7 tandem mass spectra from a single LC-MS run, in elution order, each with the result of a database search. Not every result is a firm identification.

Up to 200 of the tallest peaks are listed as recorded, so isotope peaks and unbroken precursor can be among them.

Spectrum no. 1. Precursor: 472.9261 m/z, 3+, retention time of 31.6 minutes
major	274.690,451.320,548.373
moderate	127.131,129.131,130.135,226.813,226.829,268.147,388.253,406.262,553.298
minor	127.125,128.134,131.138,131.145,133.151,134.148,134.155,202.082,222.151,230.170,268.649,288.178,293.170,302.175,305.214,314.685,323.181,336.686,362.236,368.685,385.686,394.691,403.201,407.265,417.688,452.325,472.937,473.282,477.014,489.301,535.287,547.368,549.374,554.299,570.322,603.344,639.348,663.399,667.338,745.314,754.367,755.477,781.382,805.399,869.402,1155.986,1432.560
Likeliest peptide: [TMTpro]-TM[Oxidation]NSDPK[TMTpro] [confident]
Ion assignments: tag reporter = 127.13; tag reporter = 127.13; tag reporter = 128.13; tag reporter = 129.13; tag reporter = 130.14; tag reporter = 131.14; tag reporter = 131.15; tag reporter = 133.15; tag reporter = 134.15; tag reporter = 134.16; internal NS = 202.08; y2++ = 274.69; whole tag = 305.21; b1 = 406.26; b1 M+1 = 407.27; y1 = 451.32; y1 M+1 = 452.33; b2-CH4SO = 489.30; b2-H2O = 535.29; y2 = 548.37; y2 M+1 = 549.37; b2 = 553.30; b2 M+1 = 554.30; b3-CH4SO = 603.34; a3 = 639.35; y3 = 663.40; b3 = 667.34; b4 = 754.37; b5-CH4SO = 805.40; b5 = 869.40

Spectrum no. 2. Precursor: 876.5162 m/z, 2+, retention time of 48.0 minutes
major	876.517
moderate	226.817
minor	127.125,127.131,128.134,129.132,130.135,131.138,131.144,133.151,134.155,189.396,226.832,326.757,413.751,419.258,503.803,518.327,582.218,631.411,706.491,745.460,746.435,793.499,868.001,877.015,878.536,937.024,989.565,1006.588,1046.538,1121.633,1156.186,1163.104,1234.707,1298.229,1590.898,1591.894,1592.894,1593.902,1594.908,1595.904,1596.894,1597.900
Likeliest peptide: [TMTpro]-NVLDQGDVK[TMTpro]R [confident]
Ion assignments: tag reporter = 127.13; tag reporter = 127.13; tag reporter = 128.13; tag reporter = 129.13; tag reporter = 130.14; tag reporter = 131.14; tag reporter = 131.14; tag reporter = 133.15; tag reporter = 134.16; b1 = 419.26; y6++ = 503.80; b2 = 518.33; b3 = 631.41; y3 = 706.49; b4 = 746.44; precursor-NH3++ = 868.00; precursor++ = 876.52; precursor++ M+1 = 877.02; y5 = 878.54; y6-NH3 = 989.57; y6 = 1006.59; b7 = 1046.54; y7 = 1121.63; y8 = 1234.71

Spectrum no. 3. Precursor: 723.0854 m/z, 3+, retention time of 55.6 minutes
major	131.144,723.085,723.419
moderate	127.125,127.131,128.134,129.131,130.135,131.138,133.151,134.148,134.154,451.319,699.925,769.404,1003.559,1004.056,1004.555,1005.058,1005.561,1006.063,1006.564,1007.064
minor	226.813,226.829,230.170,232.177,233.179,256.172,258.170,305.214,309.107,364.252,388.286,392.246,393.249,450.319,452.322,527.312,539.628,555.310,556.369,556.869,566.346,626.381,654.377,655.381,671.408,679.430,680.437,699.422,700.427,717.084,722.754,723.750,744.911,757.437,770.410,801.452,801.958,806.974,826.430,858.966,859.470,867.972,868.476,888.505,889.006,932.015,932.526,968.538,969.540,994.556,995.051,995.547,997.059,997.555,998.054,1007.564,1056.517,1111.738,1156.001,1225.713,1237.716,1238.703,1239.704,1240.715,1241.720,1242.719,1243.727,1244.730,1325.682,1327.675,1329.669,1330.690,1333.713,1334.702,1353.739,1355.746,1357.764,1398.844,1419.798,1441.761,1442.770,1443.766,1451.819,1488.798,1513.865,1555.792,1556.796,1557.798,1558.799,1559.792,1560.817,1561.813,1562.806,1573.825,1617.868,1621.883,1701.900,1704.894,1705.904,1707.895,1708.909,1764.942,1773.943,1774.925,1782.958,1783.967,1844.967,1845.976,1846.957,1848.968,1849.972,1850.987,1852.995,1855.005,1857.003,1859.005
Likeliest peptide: [TMTpro]-SYVDGTEK[TMTpro]LDK[TMTpro] [confident]
Ion assignments: tag reporter = 127.13; tag reporter = 127.13; tag reporter = 128.13; tag reporter = 129.13; tag reporter = 130.14; tag reporter = 131.14; tag reporter = 131.14; tag reporter = 133.15; tag reporter = 134.15; tag reporter = 134.15; whole tag = 305.21; a1 = 364.25; b1 = 392.25; b1 M+1 = 393.25; y1 = 451.32; y1 M+1 = 452.32; a2 = 527.31; b2 = 555.31; y4++ = 556.37; y4++ M+1 = 556.87; y2 = 566.35; a3 = 626.38; b3 = 654.38; b3 M+1 = 655.38; y6++ = 671.41; y3 = 679.43; y3 M+1 = 680.44; y7++ = 699.93; y7++ M+1 = 700.43; precursor-H2O+++ = 717.08; precursor+++ = 723.09; precursor+++ M+1 = 723.42; precursor+++ M+2 = 723.75; b8++ = 744.91; y8++ = 757.44; b4 = 769.40; b4 M+1 = 770.41; b9++ = 801.45; b9++ M+1 = 801.96; y9++ = 806.97; b5 = 826.43; b10++ = 858.97; b10++ M+1 = 859.47; y10++ = 888.51; y10++ M+1 = 889.01; b7 = 1056.52; y4 = 1111.74; y7 = 1398.84; y8 = 1513.87

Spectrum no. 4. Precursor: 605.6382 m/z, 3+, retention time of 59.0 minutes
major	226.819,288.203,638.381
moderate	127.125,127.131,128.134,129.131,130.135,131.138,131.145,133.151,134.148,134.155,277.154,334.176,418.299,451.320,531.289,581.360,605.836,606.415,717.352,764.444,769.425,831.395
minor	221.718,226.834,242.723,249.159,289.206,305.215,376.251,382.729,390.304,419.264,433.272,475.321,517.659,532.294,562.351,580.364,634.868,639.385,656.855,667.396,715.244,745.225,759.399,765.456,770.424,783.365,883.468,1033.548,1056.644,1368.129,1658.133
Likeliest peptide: [TMTpro]-IYGMNTNGEGADLR [confident]
Ion assignments: tag reporter = 127.13; tag reporter = 127.13; tag reporter = 128.13; tag reporter = 129.13; tag reporter = 130.14; tag reporter = 131.14; tag reporter = 131.15; tag reporter = 133.15; tag reporter = 134.15; tag reporter = 134.16; y2 = 288.20; y2 M+1 = 289.21; whole tag = 305.22; a1 = 390.30; b1 = 418.30; y5 = 531.29; y5 M+1 = 532.29; b2 = 581.36; b3 = 638.38; b3 M+1 = 639.39; y7 = 717.35; b4 = 769.43; b4 M+1 = 770.42; y8 = 831.40; b5 = 883.47

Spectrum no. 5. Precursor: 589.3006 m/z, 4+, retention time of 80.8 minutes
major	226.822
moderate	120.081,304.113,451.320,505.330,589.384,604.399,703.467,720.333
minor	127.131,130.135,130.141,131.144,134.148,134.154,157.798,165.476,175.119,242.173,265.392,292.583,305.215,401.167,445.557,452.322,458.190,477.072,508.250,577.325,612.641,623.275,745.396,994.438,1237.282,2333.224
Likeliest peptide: [TMTpro]-TVVVAGPENMNAFPDFADR [probable]
Ion assignments: F immonium = 120.08; tag reporter = 127.13; tag reporter = 130.14; tag reporter = 130.14; tag reporter = 131.14; tag reporter = 134.15; tag reporter = 134.15; y1 = 175.12; whole tag = 305.22; b2 = 505.33; y4 = 508.25; b3 = 604.40; y5 = 623.28; b4 = 703.47; y6 = 720.33

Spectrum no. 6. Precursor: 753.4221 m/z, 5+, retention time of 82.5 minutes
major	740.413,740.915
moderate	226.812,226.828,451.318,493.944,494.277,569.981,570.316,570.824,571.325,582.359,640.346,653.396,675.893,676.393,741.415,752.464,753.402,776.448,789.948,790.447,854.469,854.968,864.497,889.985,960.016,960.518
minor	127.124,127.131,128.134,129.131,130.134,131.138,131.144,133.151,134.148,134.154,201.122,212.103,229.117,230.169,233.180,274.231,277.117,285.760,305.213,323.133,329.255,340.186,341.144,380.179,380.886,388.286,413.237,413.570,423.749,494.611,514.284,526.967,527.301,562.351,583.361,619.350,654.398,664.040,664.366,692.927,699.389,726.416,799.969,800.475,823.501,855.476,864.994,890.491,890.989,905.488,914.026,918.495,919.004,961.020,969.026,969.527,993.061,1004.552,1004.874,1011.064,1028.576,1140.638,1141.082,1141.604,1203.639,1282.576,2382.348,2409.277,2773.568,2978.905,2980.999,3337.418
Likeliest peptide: [TMTpro]-VREHSNLPIEVEAGTVEDVK[TMTpro]EAVAMK[TMTpro] [confident]
Ion assignments: tag reporter = 127.12; tag reporter = 127.13; tag reporter = 128.13; tag reporter = 129.13; tag reporter = 130.13; tag reporter = 131.14; tag reporter = 131.14; tag reporter = 133.15; tag reporter = 134.15; tag reporter = 134.15; internal TV = 201.12; internal EV = 229.12; whole tag = 305.21; internal PIE = 340.19; b7+++ = 380.89; b8+++ = 413.24; b8+++ M+1 = 413.57; y1 = 451.32; b10+++ = 493.94; b10+++ M+1 = 494.28; b10+++ M+2 = 494.61; b6++ = 514.28; b11+++ = 526.97; b11+++ M+1 = 527.30; internal K[TMTpro]E = 562.35; b12+++ = 569.98; b12+++ M+1 = 570.32; b7++ = 570.82; b7++ M+1 = 571.33; y2 = 582.36; y2 M+1 = 583.36; b8++ = 619.35; y3 = 653.40; y3 M+1 = 654.40; b9++ = 675.89; b9++ M+1 = 676.39; y7++ = 692.93; b10++ = 740.41; b10++ M+1 = 740.92; b10++ M+2 = 741.42; internal EDVK[TMTpro] = 776.45; b11++ = 789.95; b11++ M+1 = 790.45; y9++ = 799.97; y9++ M+1 = 800.48; y5 = 823.50; b12++ = 854.47; b12++ M+1 = 854.97; b12++ M+2 = 855.48; y10++ = 864.50; y10++ M+1 = 864.99; b13++ = 889.99; b13++ M+1 = 890.49; b13++ M+2 = 890.99; y11++ = 914.03; b14++ = 918.50; b14++ M+1 = 919.00; b15-H2O++ = 960.02; b15-H2O++ M+1 = 960.52; b15-H2O++ M+2 = 961.02; b15++ = 969.03; b15++ M+1 = 969.53; y13++ = 993.06; b22+++ = 1004.55; y14++ = 1028.58; b7 = 1140.64

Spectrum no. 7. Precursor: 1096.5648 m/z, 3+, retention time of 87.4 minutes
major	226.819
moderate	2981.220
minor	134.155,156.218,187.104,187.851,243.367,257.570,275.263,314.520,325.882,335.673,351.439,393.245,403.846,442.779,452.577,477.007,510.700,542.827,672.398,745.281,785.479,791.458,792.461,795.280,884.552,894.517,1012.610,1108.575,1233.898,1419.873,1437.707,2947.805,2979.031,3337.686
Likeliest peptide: [TMTpro]-GPAAALVQAAYYDDVDAALTTDPNEK[TMTpro] [possible]
Ion assignments: tag reporter = 134.16; b5 = 672.40; b6 = 785.48; y4 = 791.46; y4 M+1 = 792.46; b7 = 884.55; b8 = 1012.61; y7 = 1108.58

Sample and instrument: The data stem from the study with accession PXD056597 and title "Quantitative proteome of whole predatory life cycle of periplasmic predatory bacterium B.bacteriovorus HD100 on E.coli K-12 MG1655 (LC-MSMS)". Sample species: Bdellovibrio bacteriovorus HD100. Recorded for this sample: strain: HD100 and K-12 MG1655; material: cell pellet; genotype: wild type; medium: Ca/HEPES buffer. The digesting enzyme was trypsin. MS instrument: Orbitrap Fusion Lumos.